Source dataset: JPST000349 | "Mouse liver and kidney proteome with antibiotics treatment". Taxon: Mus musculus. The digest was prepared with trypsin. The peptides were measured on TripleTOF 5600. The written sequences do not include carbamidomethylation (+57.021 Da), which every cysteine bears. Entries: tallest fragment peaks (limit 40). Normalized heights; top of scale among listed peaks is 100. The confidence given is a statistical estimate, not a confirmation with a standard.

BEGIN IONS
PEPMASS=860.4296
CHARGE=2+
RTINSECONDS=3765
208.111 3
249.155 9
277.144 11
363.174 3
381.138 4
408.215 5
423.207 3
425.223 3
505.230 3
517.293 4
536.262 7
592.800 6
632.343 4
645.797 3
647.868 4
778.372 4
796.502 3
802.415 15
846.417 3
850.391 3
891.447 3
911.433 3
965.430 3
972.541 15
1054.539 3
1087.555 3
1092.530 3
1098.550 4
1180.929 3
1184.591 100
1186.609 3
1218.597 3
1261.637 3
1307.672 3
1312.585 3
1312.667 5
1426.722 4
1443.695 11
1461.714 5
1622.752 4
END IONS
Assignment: YLMQPDGLAVDWVGR
Match confidence: high
PTMs: none | Calculated monoisotopic mass: 1718.8450 Da | Error: -0.2 ppm | Intensity explained: 62% | Bond coverage: 7 of 14 | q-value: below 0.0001 | Measured neutral mass: 1718.845 Da | Order not fixed by the main ion series: Y1-L2, G7-L8, A9-D11, W12-R15
Assigned peaks: 249.155 a2, 517.293 y4, 536.262 b4, 592.800 y11(2+), 802.415 y7, 972.541 y9, 1087.555 y10, 1184.591 y11, 1312.667 y12, 1443.695 y13